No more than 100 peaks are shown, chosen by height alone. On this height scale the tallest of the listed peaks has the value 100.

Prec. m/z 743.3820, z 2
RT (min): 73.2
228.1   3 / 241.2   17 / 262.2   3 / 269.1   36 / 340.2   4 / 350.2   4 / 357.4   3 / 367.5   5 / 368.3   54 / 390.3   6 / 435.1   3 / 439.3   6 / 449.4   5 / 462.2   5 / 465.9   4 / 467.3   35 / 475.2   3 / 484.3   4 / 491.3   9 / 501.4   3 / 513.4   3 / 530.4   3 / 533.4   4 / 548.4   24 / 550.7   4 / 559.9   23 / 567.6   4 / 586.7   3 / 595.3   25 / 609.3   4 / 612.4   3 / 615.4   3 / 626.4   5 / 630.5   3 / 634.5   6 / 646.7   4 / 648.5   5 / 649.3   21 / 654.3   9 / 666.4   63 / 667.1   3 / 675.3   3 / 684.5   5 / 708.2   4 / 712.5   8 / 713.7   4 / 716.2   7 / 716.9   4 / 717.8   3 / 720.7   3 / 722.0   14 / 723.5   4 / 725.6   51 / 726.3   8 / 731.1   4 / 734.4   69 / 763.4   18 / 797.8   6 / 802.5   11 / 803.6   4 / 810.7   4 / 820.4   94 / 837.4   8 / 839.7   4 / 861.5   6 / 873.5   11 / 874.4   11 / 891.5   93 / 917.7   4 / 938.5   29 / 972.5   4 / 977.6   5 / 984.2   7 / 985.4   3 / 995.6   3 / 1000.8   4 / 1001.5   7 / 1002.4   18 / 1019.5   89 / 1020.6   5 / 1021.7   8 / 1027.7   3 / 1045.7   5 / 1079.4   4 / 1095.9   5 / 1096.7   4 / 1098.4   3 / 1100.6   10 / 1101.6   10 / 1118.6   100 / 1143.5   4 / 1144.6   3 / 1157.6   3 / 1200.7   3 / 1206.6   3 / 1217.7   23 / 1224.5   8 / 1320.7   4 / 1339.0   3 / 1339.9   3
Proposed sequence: [Delta:H(2)C(2)]-ELVVQAGNTGTQDK
How sure: 0.90
Close rivals: nothing close
Modifications: an acetaldehyde adduct on the N-terminus; Precursor mass error: +1.6 ppm; Explained intensity: 75%; Cleavages seen: 11 of 13; Protein's organism: Bacillus subtilis; Observed mass: 1484.749 Da
Peak labels:
262.2	y2
390.3	y3
491.3	y4
548.4	y5
763.4	y7
820.4	y8
891.5	y9
1019.5	y10
1118.6	y11
559.9	y11++
1217.7	y12
269.1	b2
368.3	b3
467.3	b4
595.3	b5
666.4	b6
723.5	b7
837.4	b8
938.5	b9
995.6	b10
530.4	y5-H2O
802.5	y8-H2O
873.5	y9-H2O
874.4	y9-NH3
1001.5	y10-H2O
1002.4	y10-NH3
1100.6	y11-H2O
1101.6	y11-NH3
1200.7	y12-NH3
350.2	b3-H2O
977.6	b10-H2O
1206.6	b12-H2O
241.2	a2
340.2	a3
439.3	a4
649.3	y6 or b6-NH3
734.4	prec-H2O++
803.6	y8-H2O isotope
1020.6	y10 isotope

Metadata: The sample material stems from Bacillus subtilis subsp. subtilis str. 168. Sample details: strain: 168 trp+; material: cells; extract: trypsin digest; method: LTQ Orbitrap Elite, CID. The sample was digested using trypsin. Note that fragmentation was by CID. Expect fragment mass errors of up to 0.5 m/z.